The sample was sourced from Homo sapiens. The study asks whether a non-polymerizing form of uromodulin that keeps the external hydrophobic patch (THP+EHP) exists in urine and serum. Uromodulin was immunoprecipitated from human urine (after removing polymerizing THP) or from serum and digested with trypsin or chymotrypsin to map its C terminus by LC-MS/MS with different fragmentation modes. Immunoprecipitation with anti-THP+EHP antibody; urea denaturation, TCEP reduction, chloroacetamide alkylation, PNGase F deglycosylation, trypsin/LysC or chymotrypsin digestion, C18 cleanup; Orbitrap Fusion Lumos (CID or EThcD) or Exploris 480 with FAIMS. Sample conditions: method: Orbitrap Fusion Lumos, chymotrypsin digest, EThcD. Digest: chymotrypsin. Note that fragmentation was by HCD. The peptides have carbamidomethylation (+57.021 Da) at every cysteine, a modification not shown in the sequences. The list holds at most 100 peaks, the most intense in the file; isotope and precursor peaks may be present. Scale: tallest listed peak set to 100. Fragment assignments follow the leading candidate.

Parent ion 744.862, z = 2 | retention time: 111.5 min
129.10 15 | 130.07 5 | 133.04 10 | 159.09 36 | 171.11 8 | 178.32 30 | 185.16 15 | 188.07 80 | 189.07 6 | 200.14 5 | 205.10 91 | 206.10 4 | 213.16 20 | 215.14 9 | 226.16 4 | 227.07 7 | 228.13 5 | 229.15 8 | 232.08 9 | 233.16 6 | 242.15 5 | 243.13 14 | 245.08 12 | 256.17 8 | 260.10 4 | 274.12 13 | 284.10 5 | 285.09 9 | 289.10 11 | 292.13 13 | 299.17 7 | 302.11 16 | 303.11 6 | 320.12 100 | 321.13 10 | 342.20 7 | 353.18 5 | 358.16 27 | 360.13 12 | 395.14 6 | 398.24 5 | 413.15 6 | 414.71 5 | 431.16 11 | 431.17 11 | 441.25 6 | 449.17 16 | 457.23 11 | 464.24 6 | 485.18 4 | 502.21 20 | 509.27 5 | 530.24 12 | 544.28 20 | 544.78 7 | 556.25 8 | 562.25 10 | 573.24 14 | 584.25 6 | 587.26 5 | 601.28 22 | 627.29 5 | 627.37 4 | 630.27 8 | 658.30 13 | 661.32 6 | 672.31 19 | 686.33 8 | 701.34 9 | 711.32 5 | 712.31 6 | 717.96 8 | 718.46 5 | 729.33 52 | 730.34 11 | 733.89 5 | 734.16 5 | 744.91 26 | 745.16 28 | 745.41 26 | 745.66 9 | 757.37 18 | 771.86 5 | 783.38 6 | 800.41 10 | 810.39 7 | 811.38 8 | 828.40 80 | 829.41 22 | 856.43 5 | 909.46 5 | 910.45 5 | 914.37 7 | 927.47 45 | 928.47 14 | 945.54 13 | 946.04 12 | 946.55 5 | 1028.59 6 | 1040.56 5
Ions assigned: 205.10 y1+ +W, 320.12 y2+ +D, 449.17 y3+ +E, 562.25 y4+ +I, 661.32 y5+ +V, 171.11 b2+ +VA, 242.15 b3+ +A, 530.24 b5+ +CQ, 601.28 b6+ +A, 672.31 b7+ +A, 729.33 b8+ +G, 828.40 b9+ +V, 927.47 b10+ +V, 1040.56 b11+ +I, 302.11 y2-H2O+, 431.16 y3-H2O+, 584.25 b6-NH3+, 711.32 b8-H2O+, 712.31 b8-NH3+, 810.39 b9-H2O+, 811.38 b9-NH3+, 909.46 b10-H2O+, 910.45 b10-NH3+, 701.34 a8+, 800.41 a9+, 185.16 int VI-CO, 213.16 int VI, 215.14 int IE-CO, 227.07 int ED-H2O, 228.13 int AGV, 232.08 int AC, 243.13 int IE, 245.08 int ED, 256.17 int GVV, 289.10 int CQ, 299.17 int AAGV, 303.11 int AAC, 342.20 int VIE, 358.16 int IED, 360.13 int ACQ, 431.17 int AACQ, 457.23 int VIED, 133.04 immonium C(cam), 159.09 immonium W, 206.10 y1+ isotope, 321.13 y2+ isotope, 730.34 b8+ isotope, 829.41 b9+ isotope, 928.47 b10+ isotope
Candidates:
1. VAACQAAGVVIEDW, probability 0.99
Modified residues: only the fixed ones | Matched intensity: 61% | Bonds covered: 11 of 13 | Source protein: IgGFc-binding protein (FCGBP, Q9Y6R7)